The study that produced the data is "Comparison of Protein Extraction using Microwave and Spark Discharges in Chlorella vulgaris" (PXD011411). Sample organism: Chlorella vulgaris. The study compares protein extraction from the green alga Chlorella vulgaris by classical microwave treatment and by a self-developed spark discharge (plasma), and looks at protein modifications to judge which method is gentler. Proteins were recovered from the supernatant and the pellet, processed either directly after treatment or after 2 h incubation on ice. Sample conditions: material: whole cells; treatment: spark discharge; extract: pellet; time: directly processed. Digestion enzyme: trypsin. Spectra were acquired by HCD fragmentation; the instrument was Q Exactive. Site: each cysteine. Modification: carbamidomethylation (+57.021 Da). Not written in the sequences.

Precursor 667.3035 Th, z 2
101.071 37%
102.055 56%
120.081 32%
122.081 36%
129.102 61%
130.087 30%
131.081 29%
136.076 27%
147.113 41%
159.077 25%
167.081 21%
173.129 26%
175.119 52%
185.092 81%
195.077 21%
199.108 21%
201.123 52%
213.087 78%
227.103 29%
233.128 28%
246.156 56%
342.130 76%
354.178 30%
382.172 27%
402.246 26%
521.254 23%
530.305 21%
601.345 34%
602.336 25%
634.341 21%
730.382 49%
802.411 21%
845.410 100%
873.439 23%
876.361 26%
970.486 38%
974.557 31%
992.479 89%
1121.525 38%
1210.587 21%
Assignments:
175.119,y1 +R
246.156,y2 +A
402.246,y4 +GV
530.305,y5 +Q
601.345,y6 +A
730.382,y7 +E
845.410,y8 +D
992.479,y9 +F
1121.525,y10 +E
213.087,b2 +DP
342.130,b3 +E
195.077,b2-H2O
185.092,a2
199.108,internal PE-CO
227.103,internal PE
101.071,immonium Q
102.055,immonium E
120.081,immonium F
ID: DPEFDEAQGVAR 99%
Modifications: none | Elemental formula: C56H84N16O22 | Precursor error: -1.6 ppm | Explained intensity: 57% | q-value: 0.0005 | Taxon: Chlorella vulgaris | Observed mass: 1332.592 Da | Residues the ladder does not order: D1-P2, G9-V10